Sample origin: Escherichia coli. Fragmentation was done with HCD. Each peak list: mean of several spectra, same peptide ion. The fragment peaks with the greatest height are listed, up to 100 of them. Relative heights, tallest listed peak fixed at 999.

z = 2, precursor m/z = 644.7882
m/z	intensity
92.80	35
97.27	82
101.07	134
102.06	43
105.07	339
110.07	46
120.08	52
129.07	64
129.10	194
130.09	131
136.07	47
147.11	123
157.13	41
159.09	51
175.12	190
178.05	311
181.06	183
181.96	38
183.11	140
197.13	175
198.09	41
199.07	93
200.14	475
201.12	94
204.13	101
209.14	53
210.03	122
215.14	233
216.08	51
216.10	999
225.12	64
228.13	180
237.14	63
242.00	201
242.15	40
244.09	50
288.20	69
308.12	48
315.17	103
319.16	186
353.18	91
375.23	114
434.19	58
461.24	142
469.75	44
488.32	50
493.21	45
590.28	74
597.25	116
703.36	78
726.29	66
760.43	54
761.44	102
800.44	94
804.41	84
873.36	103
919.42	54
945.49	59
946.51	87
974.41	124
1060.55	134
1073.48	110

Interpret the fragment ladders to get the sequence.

The 2+ precursor at m/z 644.7882 corresponds to a neutral mass of 1287.562 Da.

Start at 19.018 (water plus a proton) and follow the y series from the C-terminus:
y1 147.11: +128.09 = K
y2 204.13: +57.02 = G
y3 319.16: +115.03 = D
y4 434.19: +115.03 = D
y5 597.25: +163.06 = Y
y6 726.29: +129.04 = maybe E
y7 873.36: +147.07 = F
y8 974.41: +101.05 = T
y9 1073.48: +99.07 = V
MH+ - last y ion: 215.09 = a gap that may be N + T, or Q + S (this step gives no order)

b series (read from the N-terminus; start 1.007, a proton):
b2 216.10: +215.09 = a gap that may be N + T, or Q + S (this step gives no order)
b3 315.17: +99.07 = V

Partial sequence: <gap 215.09>VTF<gap 129.04>YDDGK.

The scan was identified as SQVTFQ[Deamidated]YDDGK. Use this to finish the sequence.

SQ weighs 215.091, for the gap of 215.09.
Q[Deamidated] weighs 129.043, for the gap of 129.04.
Calculated mass 1287.562 Da; observed 1287.562 Da.

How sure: secure, 99%
Assigned peaks: 101.07 -> imm(Q), 120.08 -> imm(F), 129.10 -> y1-H2O, 130.09 -> y1-NH3, 136.07 -> imm(Y), 147.11 -> y1, 198.09 -> b2-H2O, 199.07 -> b2-NH3, 204.13 -> y2, 216.10 -> b2, 315.17 -> b3, 319.16 -> y3, 434.19 -> y4, 597.25 -> y5, 726.29 -> y6, 873.36 -> y7, 974.41 -> y8, 1073.48 -> y9